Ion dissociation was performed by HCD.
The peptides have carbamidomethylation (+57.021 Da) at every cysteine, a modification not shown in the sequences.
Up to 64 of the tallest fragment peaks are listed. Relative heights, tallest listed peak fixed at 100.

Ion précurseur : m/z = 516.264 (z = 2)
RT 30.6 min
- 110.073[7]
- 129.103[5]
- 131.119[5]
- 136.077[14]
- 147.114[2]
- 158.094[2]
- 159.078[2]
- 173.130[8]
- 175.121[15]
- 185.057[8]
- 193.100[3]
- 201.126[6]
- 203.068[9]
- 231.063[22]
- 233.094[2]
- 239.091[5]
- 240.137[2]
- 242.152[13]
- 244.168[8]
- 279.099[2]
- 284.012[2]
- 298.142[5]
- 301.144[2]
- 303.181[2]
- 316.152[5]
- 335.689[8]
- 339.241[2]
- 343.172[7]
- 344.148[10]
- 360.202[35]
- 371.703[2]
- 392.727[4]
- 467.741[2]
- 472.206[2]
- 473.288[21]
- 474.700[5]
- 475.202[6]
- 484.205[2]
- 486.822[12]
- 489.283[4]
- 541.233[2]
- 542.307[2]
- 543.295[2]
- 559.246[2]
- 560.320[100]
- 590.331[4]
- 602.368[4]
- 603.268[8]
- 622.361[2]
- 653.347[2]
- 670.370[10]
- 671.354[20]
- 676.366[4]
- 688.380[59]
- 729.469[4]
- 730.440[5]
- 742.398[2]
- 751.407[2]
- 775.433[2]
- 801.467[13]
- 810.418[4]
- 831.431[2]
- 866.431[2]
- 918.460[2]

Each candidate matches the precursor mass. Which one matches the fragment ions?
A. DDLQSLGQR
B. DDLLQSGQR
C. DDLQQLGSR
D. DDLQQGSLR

DDLQSLGQR, listed as A. Number of matched b and y ions: 11 for A, 7 for B, 7 for C and 7 for D.

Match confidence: 99%
Matched peaks:
mz,ion
158.094,y1-NH3
173.130,internal-SL-CO
175.121,y1
201.126,internal-SL
203.068,a2
231.063,b2
242.152,internal-LQ
303.181,y2
316.152,a3
335.689,y6-H2O²⁺
343.172,y3-NH3
344.148,b3
360.202,y3
392.727,y7-NH3²⁺
472.206,b4
473.288,y4
541.233,b5-H2O
542.307,y5-H2O
543.295,y5-NH3
559.246,b5
560.320,y5
670.370,y6-H2O
671.354,y6-NH3
688.380,y6
801.467,y7